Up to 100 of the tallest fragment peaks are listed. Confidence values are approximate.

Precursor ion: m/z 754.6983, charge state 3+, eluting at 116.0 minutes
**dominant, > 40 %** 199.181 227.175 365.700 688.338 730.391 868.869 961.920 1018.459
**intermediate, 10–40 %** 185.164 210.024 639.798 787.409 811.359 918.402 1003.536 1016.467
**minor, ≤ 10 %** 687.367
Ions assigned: a2+ 199.181 | b2+ 227.175 | y11++ 639.798 | y6+ 687.367 | y14++ 811.359 | y15++ 868.869 | y16++ 918.402 | y17++ 961.920 | y18++ 1018.459
Candidates:
1. LLISVDNNDSNFQDNRGNAR, 0.90
PTMs: none
Monoisotopic mass: 2261.0785 Da
Matched intensity: 61%
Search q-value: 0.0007
Taxon: Pseudomonas putida
Order not shown by the fragments: N7-D9, S10-D14, N15-R20

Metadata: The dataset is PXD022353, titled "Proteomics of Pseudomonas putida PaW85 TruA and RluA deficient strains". The sample under study is from Pseudomonas putida KT2440. Experimental condition: strain: PaW85 (KT2440 isogenic); material: whole cells; genotype: wild type; medium: M9 glucose + casamino acids; time: mid-log phase. Proteins were subjected to digestion with trypsin. Spectrometer: LTQ Orbitrap XL.